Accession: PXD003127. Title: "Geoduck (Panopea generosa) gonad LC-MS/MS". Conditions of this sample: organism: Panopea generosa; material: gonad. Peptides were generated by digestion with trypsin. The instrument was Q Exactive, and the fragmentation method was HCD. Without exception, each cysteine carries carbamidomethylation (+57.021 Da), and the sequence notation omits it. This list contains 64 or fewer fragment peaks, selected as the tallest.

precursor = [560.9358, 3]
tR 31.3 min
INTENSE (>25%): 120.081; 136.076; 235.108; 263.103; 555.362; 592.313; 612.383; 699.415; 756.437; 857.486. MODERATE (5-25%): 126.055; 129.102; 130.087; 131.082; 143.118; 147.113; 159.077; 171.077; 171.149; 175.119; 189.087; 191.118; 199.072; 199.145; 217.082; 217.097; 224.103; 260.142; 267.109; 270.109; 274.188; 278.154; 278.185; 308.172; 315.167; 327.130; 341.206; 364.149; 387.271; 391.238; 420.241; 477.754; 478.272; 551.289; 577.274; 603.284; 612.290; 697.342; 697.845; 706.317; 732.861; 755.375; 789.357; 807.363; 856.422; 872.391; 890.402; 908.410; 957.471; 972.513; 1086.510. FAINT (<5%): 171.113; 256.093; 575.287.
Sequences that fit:
1) ESAGLHETTYNSIMK: 50%
2) ESAGIHETTYNSIMK: 50%
Observed mass: 1679.786 Da
Annotation (best match): y1+ at 147.113 | y2+ at 278.154 | y3+ at 391.238 | y4+ at 478.272 | y5+ at 592.313 | y6+ at 755.375 | y7+ at 856.422 | y8+ at 957.471 | y9+ at 1086.510 | y10++ at 612.290 | y12++ at 697.342 | y13++ at 732.861 | b2+ at 217.082 | y1-H2O+ at 129.102 | y1-NH3+ at 130.087 | y2-H2O+ at 260.142 | y5-NH3+ at 575.287 | y10-H2O++ at 603.284 | b2-H2O+ at 199.072 | b3-H2O+ at 270.109 | b4-H2O+ at 327.130 | b6-H2O+ at 577.274 | b7-H2O+ at 706.317 | b8-H2O+ at 807.363 | b9-H2O+ at 908.410 | a2+ at 189.087 | internal GLH at 308.172 | internal NSI at 315.167 | immonium Y at 136.076 | y12++ M+1 at 697.845